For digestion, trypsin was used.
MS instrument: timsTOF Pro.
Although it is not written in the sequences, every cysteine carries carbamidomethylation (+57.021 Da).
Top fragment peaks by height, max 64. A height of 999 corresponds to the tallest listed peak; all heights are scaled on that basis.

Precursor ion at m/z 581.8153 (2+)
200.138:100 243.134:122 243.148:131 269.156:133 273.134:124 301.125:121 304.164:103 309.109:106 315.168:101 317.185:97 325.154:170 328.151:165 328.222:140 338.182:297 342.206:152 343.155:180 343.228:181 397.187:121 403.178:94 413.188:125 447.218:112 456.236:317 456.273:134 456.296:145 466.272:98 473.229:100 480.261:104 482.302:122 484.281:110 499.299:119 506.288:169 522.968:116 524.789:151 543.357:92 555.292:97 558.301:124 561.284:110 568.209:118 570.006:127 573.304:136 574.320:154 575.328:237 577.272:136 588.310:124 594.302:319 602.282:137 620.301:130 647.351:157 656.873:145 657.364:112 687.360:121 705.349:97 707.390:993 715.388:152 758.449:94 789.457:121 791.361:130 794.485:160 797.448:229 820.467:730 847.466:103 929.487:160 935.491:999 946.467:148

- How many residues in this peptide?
  Length: 9 residues.

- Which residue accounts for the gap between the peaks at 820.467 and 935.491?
  Subtraction gives 115.024, which matches the residue mass of aspartate (D) (115.027).

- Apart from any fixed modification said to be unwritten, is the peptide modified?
  No, there is none to report.

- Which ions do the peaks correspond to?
  y(3) +WFK = 480.261 | y(4) +N = 594.302 | y(5) +L = 707.390 | y(6) +I = 820.467 | y(7) +D = 935.491 | y(8)++ +I = 524.789 | b(3) +NID = 343.155 | b(4) +I = 456.236 | y(4)-NH3 = 577.272 | b(3)-H2O = 325.154 | a(2) = 200.138 | a(3) = 315.168 | prec-NH3++ = 573.304

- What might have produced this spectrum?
  NIDILNWFK (confident)

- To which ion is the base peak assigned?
  m/z 935.491 is due to y(7), that is, the last 7 residues (DILNWFK), charge 1+.

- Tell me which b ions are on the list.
  b3 and b4.

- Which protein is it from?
  Beige protein homolog 1 (BPH1, P25356), residues 505 to 513.